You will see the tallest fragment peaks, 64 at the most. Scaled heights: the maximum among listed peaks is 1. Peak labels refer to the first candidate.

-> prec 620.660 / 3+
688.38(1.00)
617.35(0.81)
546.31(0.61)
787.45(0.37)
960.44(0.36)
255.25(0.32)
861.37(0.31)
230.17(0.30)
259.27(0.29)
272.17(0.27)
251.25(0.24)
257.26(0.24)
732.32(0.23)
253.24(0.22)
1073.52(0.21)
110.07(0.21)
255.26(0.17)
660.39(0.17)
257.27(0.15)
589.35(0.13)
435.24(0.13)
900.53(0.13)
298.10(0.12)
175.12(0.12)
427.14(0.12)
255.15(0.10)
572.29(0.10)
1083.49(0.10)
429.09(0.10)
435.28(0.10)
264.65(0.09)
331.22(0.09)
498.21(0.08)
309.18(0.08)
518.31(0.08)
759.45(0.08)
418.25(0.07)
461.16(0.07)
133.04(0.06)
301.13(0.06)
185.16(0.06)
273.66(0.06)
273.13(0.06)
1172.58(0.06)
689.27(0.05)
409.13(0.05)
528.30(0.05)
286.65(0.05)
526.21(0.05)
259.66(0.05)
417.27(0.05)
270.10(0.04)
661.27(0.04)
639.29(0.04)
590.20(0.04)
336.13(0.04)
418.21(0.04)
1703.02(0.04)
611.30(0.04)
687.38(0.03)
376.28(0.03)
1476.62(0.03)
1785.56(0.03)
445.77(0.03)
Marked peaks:
175.12 → y1
272.17 → y2
435.24 → y3
572.29 → y4
286.65 → y4^2+
732.32 → y5
861.37 → y6
960.44 → y7
1073.52 → y8
1172.58 → y9
331.22 → b1
418.25 → b2
546.31 → b3
617.35 → b4
688.38 → b5
787.45 → b6
900.53 → b7
255.15 → y2-NH3
418.21 → y3-NH3
528.30 → b3-H2O
518.31 → a3
589.35 → a4
660.39 → a5
759.45 → a6
270.10 → internal C(+57.02)H-CO
273.13 → internal HY-CO
298.10 → internal C(+57.02)H
301.13 → internal HY
409.13 → internal EC(+57.02)H-H2O
427.14 → internal EC(+57.02)H
461.16 → internal C(+57.02)HY
526.21 → internal VEC(+57.02)H
590.20 → internal EC(+57.02)HY
110.07 → imm. H
133.04 → imm. C(cam)
230.17 → cleaved tag
Peptide call: (+229.16)-TSQAAVIVEC(+57.02)HYPR
Conf.: 99%
Other candidates: none close
Calculated monoisotopic mass: 1858.9563 Da

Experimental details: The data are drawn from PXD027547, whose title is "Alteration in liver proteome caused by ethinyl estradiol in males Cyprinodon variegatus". The sample was sourced from Cyprinodon variegatus. Experimental condition: run type: fraction series; material: liver; sex: male; TMT mix: 5 ethinyl estradiol 100 ng/L pools and 5 solvent control (DMSO) pools; time: 7 days exposure. The protein sample was treated with trypsin for digestion. MS instrument: LTQ Orbitrap Elite.